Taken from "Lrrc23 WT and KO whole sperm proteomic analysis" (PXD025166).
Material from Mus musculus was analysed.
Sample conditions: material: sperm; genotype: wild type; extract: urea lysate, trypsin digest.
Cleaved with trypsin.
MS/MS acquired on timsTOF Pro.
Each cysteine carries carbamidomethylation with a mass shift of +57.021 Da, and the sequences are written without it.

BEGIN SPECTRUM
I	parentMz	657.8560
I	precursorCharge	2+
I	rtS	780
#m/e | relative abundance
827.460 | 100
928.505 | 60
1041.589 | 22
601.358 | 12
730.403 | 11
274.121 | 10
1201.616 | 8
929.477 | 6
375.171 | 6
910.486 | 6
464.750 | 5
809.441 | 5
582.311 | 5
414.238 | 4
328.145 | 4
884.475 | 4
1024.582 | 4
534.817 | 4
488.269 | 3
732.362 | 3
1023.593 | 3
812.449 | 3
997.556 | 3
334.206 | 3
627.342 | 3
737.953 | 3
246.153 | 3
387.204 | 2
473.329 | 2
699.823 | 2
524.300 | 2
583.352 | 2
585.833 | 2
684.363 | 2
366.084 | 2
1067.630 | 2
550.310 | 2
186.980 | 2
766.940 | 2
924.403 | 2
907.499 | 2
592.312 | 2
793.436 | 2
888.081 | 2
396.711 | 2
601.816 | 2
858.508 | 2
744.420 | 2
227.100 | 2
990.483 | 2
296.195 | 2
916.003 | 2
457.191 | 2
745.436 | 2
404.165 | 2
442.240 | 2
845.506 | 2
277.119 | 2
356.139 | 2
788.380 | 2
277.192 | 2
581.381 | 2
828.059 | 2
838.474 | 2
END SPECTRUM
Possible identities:
1) LCITPEELIAR | almost certain, 99%
Modified residues: only the fixed ones
Elemental formula: C57H99N15O18S
Theoretical neutral mass: 1313.7013 Da
Error: -2.9 ppm
Share of listed intensity explained: 72%
Species: Mus musculus
Precursor neutral mass: 1313.697 Da
Residues the ladder does not order: E7-I9, A10-R11
What each peak is:
ion	m/z
int(PE)	227.100
y2	246.153
b2	274.121
int(CIT)	375.171
b3	387.204
y7^2	414.238
int(TPEE)	457.191
y8^2	464.750
int(PEELI)	582.311
y5-H2O	583.352
y10-H2O^2	592.312
y5	601.358
y6	730.403
y7-H2O	809.441
y7	827.460
y8-H2O	910.486
y8	928.505
y9-H2O	1023.593
y9	1041.589
y10	1201.616